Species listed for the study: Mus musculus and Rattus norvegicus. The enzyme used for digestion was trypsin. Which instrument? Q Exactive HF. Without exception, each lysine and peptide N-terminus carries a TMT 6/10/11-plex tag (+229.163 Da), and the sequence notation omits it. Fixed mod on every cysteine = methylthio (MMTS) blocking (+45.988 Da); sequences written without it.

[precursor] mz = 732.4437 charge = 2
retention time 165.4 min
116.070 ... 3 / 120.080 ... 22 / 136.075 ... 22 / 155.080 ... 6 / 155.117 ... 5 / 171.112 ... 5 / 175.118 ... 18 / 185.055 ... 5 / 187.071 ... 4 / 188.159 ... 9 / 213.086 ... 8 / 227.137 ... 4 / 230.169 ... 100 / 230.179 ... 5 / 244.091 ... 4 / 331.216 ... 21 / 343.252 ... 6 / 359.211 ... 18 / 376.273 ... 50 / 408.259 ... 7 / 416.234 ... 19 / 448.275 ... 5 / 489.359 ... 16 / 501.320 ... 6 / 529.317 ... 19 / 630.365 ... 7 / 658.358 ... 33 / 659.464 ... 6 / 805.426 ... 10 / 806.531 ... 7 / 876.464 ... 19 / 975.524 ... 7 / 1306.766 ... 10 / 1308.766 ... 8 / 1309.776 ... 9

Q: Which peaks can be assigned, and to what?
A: 376.27 is y1; 489.36 is y2; 659.46 is y4; 806.53 is y5; 359.21 is b1; 416.23 is b2; 529.32 is b3; 658.36 is b4; 805.43 is b5; 876.46 is b6; 975.52 is b7; 331.22 is a1; 501.32 is a3; 630.37 is a4; 171.11 is GL internal; 120.08 is immonium F; 230.17 is tag ion

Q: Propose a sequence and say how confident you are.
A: EGLEFAVIK
Confidence in the match: 99%